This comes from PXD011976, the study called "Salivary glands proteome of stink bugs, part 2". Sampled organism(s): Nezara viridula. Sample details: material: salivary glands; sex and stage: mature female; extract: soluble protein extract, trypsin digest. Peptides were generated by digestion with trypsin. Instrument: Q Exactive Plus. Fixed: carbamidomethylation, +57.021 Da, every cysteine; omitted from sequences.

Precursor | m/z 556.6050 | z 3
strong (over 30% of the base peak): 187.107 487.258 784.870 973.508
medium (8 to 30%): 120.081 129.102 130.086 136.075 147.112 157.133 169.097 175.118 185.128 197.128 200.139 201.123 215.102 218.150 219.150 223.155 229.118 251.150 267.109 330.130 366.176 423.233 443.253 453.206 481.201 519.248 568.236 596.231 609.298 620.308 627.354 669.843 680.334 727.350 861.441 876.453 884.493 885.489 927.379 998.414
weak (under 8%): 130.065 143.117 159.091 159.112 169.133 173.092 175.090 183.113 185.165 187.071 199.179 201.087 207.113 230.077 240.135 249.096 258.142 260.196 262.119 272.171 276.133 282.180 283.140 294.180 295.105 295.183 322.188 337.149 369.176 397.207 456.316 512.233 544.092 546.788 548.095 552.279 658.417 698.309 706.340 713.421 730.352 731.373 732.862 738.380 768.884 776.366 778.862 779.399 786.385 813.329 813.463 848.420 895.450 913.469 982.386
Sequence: VDDVEHPPVAGETFR
Confidence in the match: very high, 99%
PTMs: none
Molecular formula: C73H110N20O25
Error: -1.2 ppm
Explained intensity: 51%
Backbone bonds with an ion: 13 of 14
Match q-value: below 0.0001
Source protein: Ubiquitin carboxyl-terminal hydrolase (NEZAVI_LOCUS6695, A0A9P0H709)
Neutral mass: 1666.793 Da
Annotation: 120.081 immonium F; 169.133 internal PV-CO; 175.118 y1; 187.071 internal GE; 187.107 a2; 197.128 internal PV; 201.123 internal VE-CO; 215.102 b2; 229.118 internal VE; 249.096 internal EH-H2O; 267.109 internal EH; 294.180 internal PPV; 322.188 y2; 330.130 b3; 366.176 internal VEH; 423.233 y3; 481.201 internal DVEH; 487.258 y9++; 546.788 y10-H2O++; 552.279 y4; 609.298 y5; 620.308 y11++; 669.843 y12++; 680.334 y6; 727.350 y13++; 779.399 y7; 784.870 y14++; 876.453 y8; 973.508 y9